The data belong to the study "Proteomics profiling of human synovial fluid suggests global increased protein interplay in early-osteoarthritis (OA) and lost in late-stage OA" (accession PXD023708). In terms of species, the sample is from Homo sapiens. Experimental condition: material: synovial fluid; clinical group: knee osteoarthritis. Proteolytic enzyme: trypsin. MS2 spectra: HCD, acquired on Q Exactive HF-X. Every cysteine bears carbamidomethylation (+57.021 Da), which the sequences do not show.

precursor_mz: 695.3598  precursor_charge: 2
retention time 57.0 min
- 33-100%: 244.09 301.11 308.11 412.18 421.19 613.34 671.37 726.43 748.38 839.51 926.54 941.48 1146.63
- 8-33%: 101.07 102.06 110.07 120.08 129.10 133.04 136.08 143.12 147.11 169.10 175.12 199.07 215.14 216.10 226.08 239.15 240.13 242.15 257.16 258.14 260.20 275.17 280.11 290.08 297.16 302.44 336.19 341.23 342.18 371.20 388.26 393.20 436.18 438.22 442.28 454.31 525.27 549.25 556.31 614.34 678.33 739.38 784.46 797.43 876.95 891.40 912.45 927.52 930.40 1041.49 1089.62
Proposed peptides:
  NEGYSLIGNPVAR: 99%
Mods: none
Molecular formula: C60H96N18O20
Calculated monoisotopic mass: 1388.7048 Da
Precursor error: +0.2 ppm
Cleavages seen: 8 of 12
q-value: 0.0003
Protein: Complement component C7 (C7, P10643)
Organism: Homo sapiens
Precursor neutral mass: 1388.705 Da
Cleavage: one end was not made by the enzyme
Peak annotations: 613.34 = y6; 926.54 = y9; 244.09 = b2; 726.43 = y7; 1146.63 = y11; 301.11 = b3; 839.51 = y8; 216.10 = a2; 442.28 = y4; 226.08 = b2-18; 136.08 = immonium Y; 175.12 = y1; 102.06 = immonium E